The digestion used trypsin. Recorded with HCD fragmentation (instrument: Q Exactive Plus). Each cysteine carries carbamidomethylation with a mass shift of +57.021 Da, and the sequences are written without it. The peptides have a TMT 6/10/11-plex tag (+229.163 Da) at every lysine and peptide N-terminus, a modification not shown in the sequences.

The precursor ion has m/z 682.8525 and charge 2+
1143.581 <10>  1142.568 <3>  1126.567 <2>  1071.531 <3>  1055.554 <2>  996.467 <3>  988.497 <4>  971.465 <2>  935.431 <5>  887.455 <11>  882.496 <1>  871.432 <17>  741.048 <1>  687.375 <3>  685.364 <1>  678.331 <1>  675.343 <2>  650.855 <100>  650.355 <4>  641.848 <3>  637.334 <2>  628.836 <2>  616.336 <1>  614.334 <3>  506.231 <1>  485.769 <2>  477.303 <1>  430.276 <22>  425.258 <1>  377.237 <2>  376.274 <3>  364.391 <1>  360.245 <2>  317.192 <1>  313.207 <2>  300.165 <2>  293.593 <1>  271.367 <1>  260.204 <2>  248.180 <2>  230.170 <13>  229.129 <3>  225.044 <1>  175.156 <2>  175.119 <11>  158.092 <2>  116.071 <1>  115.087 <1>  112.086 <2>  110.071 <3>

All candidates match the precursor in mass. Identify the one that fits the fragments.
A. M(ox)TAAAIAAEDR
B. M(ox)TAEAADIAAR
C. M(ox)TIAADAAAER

B
Ion matches (b and y): 3 for A, 9 for B and 3 for C.

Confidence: 0.99
Ions assigned: y1 +R 175.119; y3 +AA 317.192; y4 +I 430.276; y6 +AD 616.336; y7 +A 687.375; y9 +AE 887.455; y10 +T 988.497; b4 678.331; b7 +AAD 935.431; y1-NH3 158.092; y2-NH3 229.129; y3-NH3 300.165; b4-CH4SO 614.334; b7-CH4SO 871.432; b9-CH4SO 1055.554; p-CH4SO 2+ 650.855; immonium R-NH3 112.086; cleaved tag 230.170